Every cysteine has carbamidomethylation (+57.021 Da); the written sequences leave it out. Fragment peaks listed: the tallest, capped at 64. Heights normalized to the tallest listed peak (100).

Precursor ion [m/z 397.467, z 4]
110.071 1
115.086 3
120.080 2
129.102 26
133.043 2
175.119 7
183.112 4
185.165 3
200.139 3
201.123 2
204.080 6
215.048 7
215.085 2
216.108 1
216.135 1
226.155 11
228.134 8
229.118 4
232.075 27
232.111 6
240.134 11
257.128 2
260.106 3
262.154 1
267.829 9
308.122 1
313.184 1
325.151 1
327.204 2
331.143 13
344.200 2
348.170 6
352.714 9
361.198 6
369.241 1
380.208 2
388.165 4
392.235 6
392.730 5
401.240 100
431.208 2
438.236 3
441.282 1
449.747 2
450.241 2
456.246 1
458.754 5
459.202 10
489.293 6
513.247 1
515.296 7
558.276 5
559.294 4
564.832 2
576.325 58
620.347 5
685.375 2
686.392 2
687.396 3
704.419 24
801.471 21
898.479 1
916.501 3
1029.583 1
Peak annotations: imm. C(cam) 133.04, y1 175.12, internal VQ-CO 200.14, internal LD-CO 201.12, a2 204.08, internal KS 216.14, internal PK 226.16, internal VQ 228.13, internal LD 229.12, b2 232.08, internal CV-CO 232.11, internal CV 260.11, y6+++ 267.83, internal PKS 313.18, internal VQV 327.20, b3 331.14, y5-NH3++ 344.20, y5++ 352.71, y2 361.20, internal CVQ 388.17, y6-H2O++ 392.24, y6-NH3++ 392.73, y6++ 401.24, a4 431.21, internal PKSK 441.28, y7-H2O++ 449.75, y7-NH3++ 450.24, internal QVLD 456.25, y7++ 458.75, b4 459.20, y3 489.29, y8++ 515.30, y4-NH3 559.29, y9++ 564.83, y4 576.33, y10-NH3++ 620.35, y5-NH3 687.40, y5 704.42, y6 801.47, y7 916.50, y8 1029.58
Possible identities:
* ACVQVLDPKSKWR (0.99)
Mods: only the fixed ones
Chemical formula: C70H115N21O19S
Calculated monoisotopic mass: 1585.8399 Da
Bond coverage: 11 of 12
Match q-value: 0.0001
Protein match: Chitinase domain-containing protein 1 (CHID1, Q9BWS9)
Residues: 280-292
Species: Homo sapiens
Stretches of unproven order: A1-C2

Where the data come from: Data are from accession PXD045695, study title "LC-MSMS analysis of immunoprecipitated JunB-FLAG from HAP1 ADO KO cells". The sample is from Homo sapiens. Sample details: strain: HAP1; material: cells; genotype: ADO knockout, transfected with JUNB-FLAG plasmid; health: chronic myelogenous leukemia derived cell line; treatment: non-targeting control siRNA; dose: 25 nM siRNA; medium: IMDM; extract: JUNB-FLAG immunoprecipitation (Flag-Trap), Arg-C digest. Which instrument and fragmentation? Orbitrap Eclipse and HCD.